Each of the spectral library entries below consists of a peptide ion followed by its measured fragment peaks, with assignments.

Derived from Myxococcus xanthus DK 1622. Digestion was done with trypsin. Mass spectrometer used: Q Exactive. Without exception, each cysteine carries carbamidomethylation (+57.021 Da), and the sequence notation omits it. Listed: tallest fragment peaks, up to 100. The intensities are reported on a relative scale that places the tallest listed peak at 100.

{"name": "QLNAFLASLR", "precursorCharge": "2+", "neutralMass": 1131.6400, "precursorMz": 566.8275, "peakList": [[83.061, 9], [84.045, 19, "imm. Q-NH3"], [84.081, 12], [86.097, 100, "imm. L/I"], [87.056, 19, "imm. N"], [88.040, 3], [101.071, 28, "a1"], [102.055, 3], [104.053, 3], [110.072, 24], [112.087, 3, "imm. R-NH3"], [115.050, 3], [115.087, 3], [116.070, 3], [120.081, 33, "imm. F"], [129.066, 10], [129.103, 18], [134.045, 25], [136.076, 15], [141.066, 6], [141.102, 34], [143.118, 7], [147.113, 4], [155.081, 9], [157.133, 8, "internal LA-CO"], [158.093, 14, "y1-NH3"], [159.092, 8], [169.097, 44], [169.133, 10], [173.128, 3, "internal SL-CO"], [175.119, 48, "y1"], [183.149, 13], [185.129, 3, "internal LA"], [185.165, 31], [186.087, 9, "internal NA"], [191.066, 8], [196.127, 3], [196.144, 44], [197.129, 47], [199.180, 3], [201.123, 7, "internal SL"], [211.144, 11], [213.159, 7], [214.155, 54, "a2"], [224.139, 23, "b2-H2O"], [225.123, 21, "b2-NH3"], [227.708, 3], [228.135, 9, "internal LN"], [233.166, 3], [242.150, 20, "b2"], [248.087, 7], [266.113, 7], [271.175, 4, "y2-NH3"], [276.166, 17], [282.181, 13], [288.202, 10, "y2"], [294.145, 3], [299.173, 4, "internal LNA"], [302.150, 16], [333.156, 7, "internal NAF"], [337.187, 3], [338.183, 14, "b3-H2O"], [339.166, 53, "b3-NH3"], [339.206, 3], [356.192, 8, "b3"], [358.136, 3], [358.210, 4, "y3-NH3"], [365.183, 11], [368.842, 3], [375.237, 17, "y3"], [376.146, 3], [382.209, 3], [387.269, 8], [405.194, 3], [409.220, 11, "b4-H2O"], [410.203, 31, "b4-NH3"], [433.191, 14], [446.273, 45, "y4"], [512.250, 10], [546.275, 4], [557.823, 33, "parent-H2O^2"], [559.356, 50, "y5"], [616.382, 3], [674.331, 3], [706.425, 54, "y6"], [767.448, 3], [777.462, 33, "y7"], [779.443, 13], [849.484, 6], [850.487, 17], [874.483, 3, "y8-NH3"], [889.491, 3], [891.505, 77, "y8"], [902.466, 3], [904.515, 3], [921.430, 3], [963.571, 19], [1004.578, 6], [1015.555, 3], [1034.606, 13]]}
P(correct): 99%

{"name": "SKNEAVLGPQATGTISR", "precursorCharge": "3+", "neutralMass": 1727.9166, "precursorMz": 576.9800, "peakList": [[120.081, 3], [127.087, 16, "internal GP-CO"], [129.102, 35], [136.076, 5], [141.102, 3], [143.118, 4, "internal AV-CO"], [155.082, 21, "internal GP"], [158.092, 5, "y1-NH3"], [159.076, 3, "internal TG"], [169.097, 7], [171.112, 12, "internal AV"], [172.107, 17, "internal QA-CO"], [175.119, 23, "y1"], [185.165, 5], [198.124, 12, "b2-H2O"], [199.181, 9], [200.103, 2, "internal QA"], [201.087, 5, "internal EA"], [201.124, 2, "internal IS"], [216.135, 14, "b2"], [226.119, 46, "internal PQ"], [227.175, 6], [244.092, 13, "internal NE"], [245.125, 7, "y2-NH3"], [247.108, 5], [248.161, 6], [251.067, 5], [255.145, 5], [262.151, 10, "y2"], [265.118, 3], [268.165, 6, "internal LGP"], [283.140, 17, "internal GPQ"], [285.192, 5], [297.120, 5, "internal NEA-H2O"], [297.156, 7, "internal PQA"], [308.674, 6, "y6-H2O^2"], [315.130, 24, "internal NEA"], [330.174, 6, "b3"], [344.147, 3], [344.190, 2, "y7-H2O^2"], [354.177, 7, "internal GPQA"], [355.069, 9], [375.233, 10, "y3"], [390.702, 5], [396.227, 3, "internal LGPQ"], [408.222, 5, "y8-H2O^2"], [414.196, 13, "internal NEAV"], [441.209, 3, "b4-H2O"], [448.235, 5], [456.746, 13, "y9-H2O^2"], [457.243, 26, "y9-NH3^2"], [459.220, 7, "b4"], [465.754, 40, "y9^2"], [471.221, 5], [476.286, 16, "y4"], [484.749, 3], [485.260, 9, "y10-H2O^2"], [494.263, 5, "y10^2"], [515.293, 7, "y5-H2O"], [530.256, 16, "b5"], [533.304, 68, "y5"], [542.288, 6, "y11-NH3^2"], [553.265, 3], [584.357, 7], [594.290, 3], [601.328, 7, "a6"], [611.314, 7, "b6-H2O"], [612.300, 7, "b6-NH3"], [616.339, 6, "y6-H2O"], [629.325, 26, "b6"], [634.352, 84, "y6"], [660.332, 5], [686.343, 5], [687.379, 16, "y7-H2O"], [705.388, 100, "y7"], [707.386, 5], [710.394, 6], [711.404, 12], [714.415, 3, "a7"], [725.393, 3], [735.367, 6], [742.411, 16, "b7"], [782.407, 5, "b8-NH3"], [788.399, 4], [798.406, 3], [799.432, 28, "b8"], [800.425, 10], [815.434, 6, "y8-H2O"], [815.874, 3], [816.422, 27, "y8-NH3"], [833.448, 27, "y8"], [887.457, 6], [911.474, 2], [930.505, 9, "y9"], [931.497, 5], [969.510, 5, "y10-H2O"], [986.516, 3], [987.517, 18, "y10"], [1024.544, 4, "b10"], [1039.538, 5]]}
P(correct): 99%

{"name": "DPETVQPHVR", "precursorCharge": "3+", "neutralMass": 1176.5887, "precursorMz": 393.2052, "peakList": [[84.045, 19, "imm. E-H2O"], [84.081, 7], [86.097, 100], [88.040, 9, "a1"], [101.071, 21, "imm. Q"], [102.055, 7, "imm. E"], [110.072, 15, "imm. H"], [115.087, 3], [117.103, 3], [120.081, 2], [125.071, 5], [129.066, 2], [129.102, 8], [136.076, 3], [140.071, 3], [143.082, 3], [147.113, 4], [157.134, 56], [158.092, 2, "y1-NH3"], [162.104, 2], [166.061, 11], [167.082, 5], [168.065, 3], [171.112, 2], [173.128, 16], [175.119, 19, "y1"], [183.149, 3], [185.092, 28, "a2"], [185.128, 11], [195.076, 5, "b2-H2O"], [196.060, 2], [199.108, 9], [199.181, 30], [201.123, 6], [203.102, 1], [206.126, 3, "y3^2"], [207.125, 5], [209.103, 3], [211.108, 3], [213.087, 12, "b2"], [227.103, 5], [227.175, 7], [228.134, 7], [231.097, 3], [235.119, 29], [246.156, 1], [254.654, 12, "y4^2"], [266.150, 2], [271.140, 4], [274.187, 9, "y2"], [286.150, 2], [289.187, 3], [292.679, 3], [294.146, 4], [303.178, 42], [303.212, 3], [306.156, 1], [309.677, 13], [310.170, 13, "y5-NH3^2"], [312.157, 4], [325.838, 4], [328.151, 1, "internal PET"], [329.182, 3, "internal TVQ"], [342.131, 2, "b3"], [342.178, 4], [348.118, 1], [348.857, 2], [354.861, 8, "y9^3"], [361.516, 5], [374.214, 2], [381.206, 2], [411.246, 9, "y3"], [413.213, 2], [415.194, 2], [418.742, 2, "y7^2"], [420.198, 4], [425.165, 1, "b4-H2O"], [435.199, 3], [448.719, 10], [453.710, 5], [474.253, 4, "y8-H2O^2"], [475.227, 4], [488.278, 3], [488.754, 1], [489.277, 3], [491.272, 4, "y4-NH3"], [497.247, 6], [508.299, 58, "y4"], [559.320, 26], [588.344, 2], [601.342, 3], [618.350, 3], [619.332, 6, "y5-NH3"], [636.357, 12, "y5"], [672.402, 9], [688.336, 5], [735.432, 5, "y6"], [759.373, 12], [836.475, 1, "y7"], [896.428, 1]]}
P(correct): 99%

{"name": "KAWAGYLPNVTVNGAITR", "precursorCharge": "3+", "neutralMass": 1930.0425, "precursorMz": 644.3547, "peakList": [[136.076, 11, "imm. Y"], [159.092, 5, "imm. W"], [167.082, 6], [173.129, 21, "internal VT-CO"], [175.119, 14, "y1"], [176.038, 2], [183.150, 7, "internal LP-CO"], [184.108, 3, "internal PN-CO"], [201.124, 10, "internal VT"], [204.033, 5], [211.144, 7, "internal LP"], [212.103, 51, "internal PN"], [215.139, 2, "internal IT"], [242.150, 8, "internal GAI"], [243.109, 5, "internal NGA"], [258.124, 5, "internal AW"], [259.139, 5, "y2-NH3"], [266.150, 9], [276.167, 7, "y2"], [283.178, 4], [284.186, 26], [292.129, 5, "internal AGY"], [297.114, 6], [298.111, 33], [300.110, 10], [311.172, 14, "internal PNV"], [315.124, 4], [316.121, 33], [317.124, 35], [318.118, 12], [340.143, 16], [341.105, 6], [341.148, 23], [342.102, 22], [342.150, 31], [343.104, 23], [344.099, 10], [344.136, 46], [358.153, 6], [359.114, 6], [359.158, 8], [360.113, 14], [361.123, 27], [362.105, 8], [362.146, 17], [367.198, 6], [377.182, 7], [379.123, 3], [386.222, 2, "b3"], [389.250, 8, "y3"], [394.209, 15], [395.196, 3], [405.211, 4, "internal AGYL"], [412.220, 2, "internal PNVT"], [437.743, 31], [457.255, 2, "b4"], [460.287, 6, "y4"], [478.209, 3, "internal WAGY"], [494.285, 20], [514.278, 2, "b5"], [517.310, 32, "y5"], [549.242, 2], [549.317, 4], [550.797, 4, "b10^2"], [562.810, 2, "y11-NH3^2"], [563.304, 2], [571.321, 7, "y11^2"], [582.294, 9], [583.290, 4], [591.292, 5], [592.809, 2, "b11-NH3^2"], [601.320, 5, "b11^2"], [608.319, 7], [609.296, 2], [614.327, 10, "y6-NH3"], [626.284, 5], [627.278, 2], [631.352, 100, "y6"], [649.342, 2, "a6"], [659.337, 2], [664.340, 10], [677.341, 22, "b6"], [713.394, 7, "y7-NH3"], [730.420, 56, "y7"], [762.427, 10, "a7"], [772.416, 5, "b7-H2O"], [777.425, 8], [790.424, 69, "b7"], [814.445, 5, "y8-NH3"], [831.467, 74, "y8"], [930.535, 14, "y9"], [949.469, 9], [984.498, 4, "b9-NH3"], [987.557, 10], [1001.521, 35, "b9"], [1044.585, 8, "y10"], [1055.556, 3], [1100.588, 6, "b10"], [1141.626, 6, "y11"], [1183.625, 6, "b11-H2O"]]}
P(correct): 99%